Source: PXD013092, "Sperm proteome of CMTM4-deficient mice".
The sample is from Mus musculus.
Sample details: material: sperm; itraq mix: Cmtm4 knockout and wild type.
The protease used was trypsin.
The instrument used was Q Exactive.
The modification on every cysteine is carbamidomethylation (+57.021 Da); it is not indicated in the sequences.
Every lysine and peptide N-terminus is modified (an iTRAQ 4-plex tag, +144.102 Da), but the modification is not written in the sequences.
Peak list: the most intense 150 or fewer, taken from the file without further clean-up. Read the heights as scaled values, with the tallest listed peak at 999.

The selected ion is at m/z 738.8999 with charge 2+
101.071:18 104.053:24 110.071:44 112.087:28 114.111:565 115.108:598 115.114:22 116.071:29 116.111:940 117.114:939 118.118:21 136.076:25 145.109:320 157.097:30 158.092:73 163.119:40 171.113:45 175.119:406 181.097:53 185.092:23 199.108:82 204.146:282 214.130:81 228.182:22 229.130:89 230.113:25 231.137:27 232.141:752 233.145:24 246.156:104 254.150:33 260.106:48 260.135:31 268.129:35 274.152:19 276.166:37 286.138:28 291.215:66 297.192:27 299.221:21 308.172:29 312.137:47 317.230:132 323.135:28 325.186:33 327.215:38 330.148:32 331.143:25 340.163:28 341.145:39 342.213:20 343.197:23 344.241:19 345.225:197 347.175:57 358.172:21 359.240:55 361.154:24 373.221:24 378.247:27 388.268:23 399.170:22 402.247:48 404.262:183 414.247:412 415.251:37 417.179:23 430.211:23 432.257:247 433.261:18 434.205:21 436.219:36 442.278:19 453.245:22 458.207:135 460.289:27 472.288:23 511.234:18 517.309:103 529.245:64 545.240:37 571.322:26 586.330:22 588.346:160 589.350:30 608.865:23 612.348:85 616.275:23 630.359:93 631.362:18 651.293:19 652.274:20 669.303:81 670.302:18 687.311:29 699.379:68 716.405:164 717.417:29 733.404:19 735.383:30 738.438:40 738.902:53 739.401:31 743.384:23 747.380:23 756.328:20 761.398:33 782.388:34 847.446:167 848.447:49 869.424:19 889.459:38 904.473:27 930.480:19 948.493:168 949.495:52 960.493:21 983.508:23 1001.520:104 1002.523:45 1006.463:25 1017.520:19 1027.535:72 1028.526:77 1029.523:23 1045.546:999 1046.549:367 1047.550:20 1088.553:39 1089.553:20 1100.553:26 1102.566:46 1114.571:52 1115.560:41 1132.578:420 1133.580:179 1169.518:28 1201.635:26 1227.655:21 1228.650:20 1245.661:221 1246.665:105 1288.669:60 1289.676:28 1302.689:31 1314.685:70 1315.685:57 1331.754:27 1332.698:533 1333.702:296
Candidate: SLSPTMQAGTIAR - 99%
PTMs: only the fixed ones; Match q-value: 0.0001; Protein: Dihydrolipoyllysine-residue acetyltransferase component of pyruvate dehydrogenase complex, mitochondrial (Dlat, Q8BMF4); Termini: one end was not made by the enzyme; Order taken from the database: none
Peak identities:
* 1045.546 = y10+
* 116.111 = reporter
* 117.114 = reporter
* 232.141 = b1+
* 115.108 = reporter
* 114.111 = reporter
* 1132.578 = y11+
* 414.247 = b3-H2O+
* 175.119 = y1+
* 1046.549 = y10+ 13C
* 145.109 = whole tag
* 204.146 = a1+
* 432.257 = b3+
* 1245.661 = y12+
* 345.225 = b2+
* 404.262 = a3+
* 1133.580 = y11+ 13C
* 948.493 = y9+
* 847.446 = y8+
* 716.405 = y7+
* 588.346 = y6+
* 458.207 = int. PTMQ
* 317.230 = a2+
* 1246.665 = y12+ 13C
* 246.156 = y2+
* 517.309 = y5+
* 630.359 = b5+
* 229.130 = y2-NH3+
* 612.348 = b5-H2O+
* 199.108 = int. PT
* 1028.526 = y10-NH3+
* 158.092 = y1-NH3+
* 1027.535 = y10-H2O+
* 699.379 = y7-NH3+
* 529.245 = int. PTMQA
* 359.240 = y3+
* 738.902 = p++
* 181.097 = int. PT-H2O
* 949.495 = y9+ 13C
* 1114.571 = y11-H2O+
* 848.447 = y8+ 13C
* 260.106 = int. MQ
* 312.137 = int. PTM-H2O
* 171.113 = int. PT-CO
* 1115.560 = y11-NH3+
* 327.215 = b2-H2O+
* 889.459 = b7+
* 415.251 = b3-H2O+ 13C
* 268.129 = int. SPT-H2O
* 761.398 = b6+
* 330.148 = int. PTM
* 739.401 = p++ 13C
* 1302.689 = b12+
* 589.350 = y6+ 13C
* 157.097 = int. SP-CO
* 286.138 = int. SPT
* 112.087 = Imm-R-NH3
* 460.289 = y4+
* 571.322 = y6-NH3+
* 1100.553 = b10-H2O+
* 331.143 = int. MQA
* 230.113 = int. AGT
* 361.154 = int. TMQ
* 233.145 = b1+ 13C
* 104.053 = Imm-M
* 185.092 = int. SP
* 343.197 = int. AGTI
* 743.384 = b6-H2O+
* 417.179 = int. SPTM
* 1029.523 = y10-NH3+ 13C
* 115.114 = reporter
* 1227.655 = y12-H2O+
* 358.172 = int. QAGT
* 118.118 = reporter 13C
* 960.493 = b8+
* 1047.550 = y10+ 13C2
* 342.213 = y3-NH3+
* 1228.650 = y12-H2O+ 13C
* 442.278 = y4-H2O+
* 733.404 = a6+
* 930.480 = y9-H2O+
* 1017.520 = b9+
* 433.261 = b3+ 13C
* 101.071 = Imm-Q
* 631.362 = b5+ 13C